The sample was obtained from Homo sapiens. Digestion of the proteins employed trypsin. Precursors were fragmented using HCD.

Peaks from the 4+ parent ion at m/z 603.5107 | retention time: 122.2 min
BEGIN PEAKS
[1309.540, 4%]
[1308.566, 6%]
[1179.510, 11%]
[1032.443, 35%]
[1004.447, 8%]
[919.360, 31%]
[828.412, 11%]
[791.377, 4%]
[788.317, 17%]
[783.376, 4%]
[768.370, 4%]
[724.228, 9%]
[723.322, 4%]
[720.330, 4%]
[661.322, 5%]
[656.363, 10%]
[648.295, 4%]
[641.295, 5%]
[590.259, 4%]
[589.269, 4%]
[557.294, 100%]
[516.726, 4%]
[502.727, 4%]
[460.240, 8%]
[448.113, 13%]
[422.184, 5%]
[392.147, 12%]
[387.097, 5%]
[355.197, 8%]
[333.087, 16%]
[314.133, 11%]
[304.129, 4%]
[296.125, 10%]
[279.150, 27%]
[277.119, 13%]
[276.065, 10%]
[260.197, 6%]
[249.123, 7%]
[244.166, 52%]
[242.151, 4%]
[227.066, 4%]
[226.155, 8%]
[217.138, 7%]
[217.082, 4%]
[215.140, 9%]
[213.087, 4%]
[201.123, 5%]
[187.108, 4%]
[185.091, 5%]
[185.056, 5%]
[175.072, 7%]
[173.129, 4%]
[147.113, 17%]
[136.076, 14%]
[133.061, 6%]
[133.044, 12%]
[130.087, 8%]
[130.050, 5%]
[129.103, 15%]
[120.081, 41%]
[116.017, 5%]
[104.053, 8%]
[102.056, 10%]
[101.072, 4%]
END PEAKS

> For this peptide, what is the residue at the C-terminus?
Lysine, K.

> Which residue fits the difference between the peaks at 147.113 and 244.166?
Gap 97.053: proline (P), residue mass 97.053.

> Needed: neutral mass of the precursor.
Result 2410.014 Da; calc: (m/z − 1.00728) × 4.

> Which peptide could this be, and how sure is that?
DSAQRDDMIFEDC(+57.02)GDVPSEPK
Estimated probability: 0.99
Alternative assignments: none found

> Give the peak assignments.
- 147.113: y1
- 244.166: y2
- 187.108: y3²⁺
- 460.240: y4
- 557.294: y5
- 279.150: y5²⁺
- 656.363: y6
- 828.412: y8
- 788.317: b7
- 919.360: b8
- 1032.443: b9
- 516.726: b9²⁺
- 1179.510: b10
- 590.259: b10²⁺
- 1308.566: b11
- 129.103: y1-H2O
- 130.087: y1-NH3
- 226.155: y2-H2O
- 355.197: y3-H2O
- 185.056: b2-H2O
- 175.072: a2
- 1004.447: a9
- 185.091: int(PS)
- 217.082: int(SE)
- 249.123: int(FE-CO)
- 276.065: int(DC(+57.02))
- 277.119: int(FE)
- 296.125: int(PSE-H2O)
- 314.133: int(PSE)
- 333.087: int(DC(+57.02)G)
- 392.147: int(FED)
- 448.113: int(DC(+57.02)GD)
- 101.072: Q immonium
- 102.056: E immonium
- 104.053: M immonium
- 120.081: F immonium
- 133.044: C(cam) immonium

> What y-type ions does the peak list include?
y1, y2, y3, y4, y5, y6 and y8.

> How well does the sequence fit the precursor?
Using the theoretical m/z of 603.5086, one obtains an error of +3.5 ppm.

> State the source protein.
Sodium/potassium-transporting ATPase subunit beta-1 (ATP1B1, P05026), residues 114 to 134.